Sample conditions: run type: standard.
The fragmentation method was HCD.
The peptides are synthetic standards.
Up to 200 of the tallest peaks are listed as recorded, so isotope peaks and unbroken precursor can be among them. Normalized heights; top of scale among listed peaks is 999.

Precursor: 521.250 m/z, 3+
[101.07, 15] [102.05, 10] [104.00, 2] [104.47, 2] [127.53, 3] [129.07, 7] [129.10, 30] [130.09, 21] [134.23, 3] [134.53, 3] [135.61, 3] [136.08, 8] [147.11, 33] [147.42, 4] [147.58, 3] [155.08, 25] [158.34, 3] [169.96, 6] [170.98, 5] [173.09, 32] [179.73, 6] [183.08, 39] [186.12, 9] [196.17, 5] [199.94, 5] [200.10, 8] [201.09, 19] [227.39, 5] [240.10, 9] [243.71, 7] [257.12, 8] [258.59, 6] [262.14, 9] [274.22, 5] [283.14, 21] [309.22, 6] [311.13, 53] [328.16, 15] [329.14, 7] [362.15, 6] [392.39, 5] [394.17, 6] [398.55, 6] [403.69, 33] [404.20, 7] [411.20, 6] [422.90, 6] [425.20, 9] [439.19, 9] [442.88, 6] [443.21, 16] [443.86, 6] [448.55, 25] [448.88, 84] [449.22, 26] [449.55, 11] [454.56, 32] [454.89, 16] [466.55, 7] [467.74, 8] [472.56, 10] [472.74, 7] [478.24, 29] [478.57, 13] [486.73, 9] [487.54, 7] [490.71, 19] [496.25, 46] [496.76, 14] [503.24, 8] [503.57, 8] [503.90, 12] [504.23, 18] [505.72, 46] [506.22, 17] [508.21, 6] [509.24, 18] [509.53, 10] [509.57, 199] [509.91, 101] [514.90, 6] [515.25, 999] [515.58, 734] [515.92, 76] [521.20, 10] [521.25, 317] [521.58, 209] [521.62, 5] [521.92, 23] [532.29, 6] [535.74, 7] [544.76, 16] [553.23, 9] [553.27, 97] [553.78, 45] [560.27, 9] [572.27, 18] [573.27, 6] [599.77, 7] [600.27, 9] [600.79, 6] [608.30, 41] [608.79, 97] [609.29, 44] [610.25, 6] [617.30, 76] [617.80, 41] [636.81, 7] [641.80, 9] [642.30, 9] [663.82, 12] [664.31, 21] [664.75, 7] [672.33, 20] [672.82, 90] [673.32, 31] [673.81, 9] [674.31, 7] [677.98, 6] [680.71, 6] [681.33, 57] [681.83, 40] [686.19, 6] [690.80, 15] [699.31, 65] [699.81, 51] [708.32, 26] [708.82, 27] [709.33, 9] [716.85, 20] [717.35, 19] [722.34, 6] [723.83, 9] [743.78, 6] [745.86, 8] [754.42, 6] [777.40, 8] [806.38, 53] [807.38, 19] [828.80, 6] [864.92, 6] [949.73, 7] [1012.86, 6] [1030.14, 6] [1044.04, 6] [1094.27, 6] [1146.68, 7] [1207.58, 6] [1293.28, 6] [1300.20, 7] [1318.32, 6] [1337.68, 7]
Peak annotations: 147.11 y1 +K, 262.14 y2 +D, 425.20 y3 +Y, 572.27 y4 +F, 806.38 y6 +PH, 403.69 y6(2+), 467.74 y7(2+) +K, 496.25 y8(2+) +G, 553.27 y9(2+) +N, 617.30 y10(2+) +Q, 681.33 y11(2+) +Q, 454.56 y11(3+), 716.85 y12(2+) +A, 478.24 y12(3+), 201.09 b2 +EA, 329.14 b3 +Q, 708.32 b12(2+), 129.10 y1-18, 130.09 y1-17, 544.76 y9-17(2+), 608.30 y10-18(2+), 608.79 y10-17(2+), 672.33 y11-18(2+), 672.82 y11-17(2+), 183.08 b2-18, 311.13 b3-18, 439.19 b4-18, 610.25 b6-18, 486.73 b9-18(2+), 560.27 b10-18(2+), 641.80 b11-18(2+), 699.31 b12-18(2+), 102.05 a1, 173.09 a2, 515.25 precursor-18(3+), 521.25 precursor(3+), 186.12 GK internal, 200.10 AQ internal, 257.12 QQ internal, 328.16 AQQ internal, 101.07 imm(Q), 136.08 imm(Y), 404.20 y6(2+) 13C, 454.89 y11(3+) 13C, 478.57 y12(3+) 13C, 496.76 y8(2+) 13C, 515.58 precursor-18(3+) 13C, 515.92 precursor-18(3+) 13C2, 521.58 precursor(3+) 13C, 521.92 precursor(3+) 13C2, 553.78 y9(2+) 13C, 573.27 y4 13C, 609.29 y10-17(2+) 13C, 617.80 y10(2+) 13C, 642.30 b11-18(2+) 13C, 673.32 y11-17(2+) 13C, 673.81 y11-17(2+) 13C2, 674.31 y11-17(2+) 13C3, 681.83 y11(2+) 13C, 699.81 b12-18(2+) 13C, 708.82 b12(2+) 13C, 709.33 b12(2+) 13C2, 717.35 y12(2+) 13C, 807.38 y6 13C
Suggested sequence: EAQQNGKPHFYDK
Confidence: almost certain, 99%
Formula: C69H100N20O22 | Monoisotopic mass: 1560.7321 Da | Explained intensity: 78%